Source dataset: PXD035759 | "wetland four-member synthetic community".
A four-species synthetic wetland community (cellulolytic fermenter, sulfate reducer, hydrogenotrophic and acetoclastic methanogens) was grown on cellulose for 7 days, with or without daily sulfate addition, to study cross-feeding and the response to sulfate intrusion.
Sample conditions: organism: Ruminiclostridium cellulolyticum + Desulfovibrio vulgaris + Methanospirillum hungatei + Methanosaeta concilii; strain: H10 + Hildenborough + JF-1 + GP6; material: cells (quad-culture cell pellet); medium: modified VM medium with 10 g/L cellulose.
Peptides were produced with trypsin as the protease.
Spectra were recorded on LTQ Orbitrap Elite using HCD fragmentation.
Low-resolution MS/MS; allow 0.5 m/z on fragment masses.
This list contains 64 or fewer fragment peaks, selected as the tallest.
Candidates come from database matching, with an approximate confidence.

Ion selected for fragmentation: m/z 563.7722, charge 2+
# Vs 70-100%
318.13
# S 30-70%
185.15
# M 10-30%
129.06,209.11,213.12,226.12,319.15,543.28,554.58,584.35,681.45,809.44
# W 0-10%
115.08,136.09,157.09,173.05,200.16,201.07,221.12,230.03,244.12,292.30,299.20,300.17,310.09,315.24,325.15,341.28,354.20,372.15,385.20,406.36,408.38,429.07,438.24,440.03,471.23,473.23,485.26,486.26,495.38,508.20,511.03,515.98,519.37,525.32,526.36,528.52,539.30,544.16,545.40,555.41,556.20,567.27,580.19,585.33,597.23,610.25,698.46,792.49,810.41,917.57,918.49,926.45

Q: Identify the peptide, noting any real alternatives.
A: VLGDAQPQPSD
Probability correct: 99%

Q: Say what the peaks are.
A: 318.13 y3, 185.15 a2, 543.28 y5, 584.35 b6, 554.58 parent-18(2+), 809.44 b8, 213.12 b2, 681.45 b7, 221.12 y2, 567.27 b6-17, 300.17 y3-18, 810.41 b8+i, 385.20 b4, 544.16 y5+i, 525.32 y5-18, 792.49 b8-17, 585.33 b6+i, 438.24 b5-18

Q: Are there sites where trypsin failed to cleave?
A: No.

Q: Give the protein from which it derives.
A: Xylose isomerase domain protein TIM barrel (Ccel_0500, B8I6J0, Ruminiclostridium cellulolyticum), residues 105 to 115.

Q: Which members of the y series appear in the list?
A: y2, y3 and y5.